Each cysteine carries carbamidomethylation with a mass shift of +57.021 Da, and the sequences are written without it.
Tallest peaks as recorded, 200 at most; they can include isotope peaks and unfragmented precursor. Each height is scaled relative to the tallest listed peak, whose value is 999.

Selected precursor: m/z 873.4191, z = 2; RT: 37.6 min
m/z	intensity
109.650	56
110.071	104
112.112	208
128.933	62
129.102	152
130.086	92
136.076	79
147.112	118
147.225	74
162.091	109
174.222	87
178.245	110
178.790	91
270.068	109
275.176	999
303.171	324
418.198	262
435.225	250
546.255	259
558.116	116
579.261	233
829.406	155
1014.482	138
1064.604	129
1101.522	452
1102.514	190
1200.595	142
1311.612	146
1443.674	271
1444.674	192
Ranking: {"[Delta:H(2)C(2)]-YLDQVSNAHLSDETK": 0.80}
Measured neutral mass: 1744.824 Da
Assigned peaks:
H immonium: 110.071
y1-H2O: 129.102
y1-NH3: 130.086
Y immonium: 136.076
y1: 147.112
a1: 162.091
a2: 275.176
b2: 303.171
b3: 418.198
b4: 546.255
y5: 579.261
y7: 829.406
y9: 1014.482
y10: 1101.522
y11: 1200.595
y12-NH3: 1311.612
y13: 1443.674
y13 M+1: 1444.674

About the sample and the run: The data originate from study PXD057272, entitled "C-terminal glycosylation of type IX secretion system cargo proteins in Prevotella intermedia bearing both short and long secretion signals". Taxon: Prevotella intermedia ATCC 25611 = DSM 20706. Digestion was done with trypsin. Acquired on Orbitrap Fusion Lumos.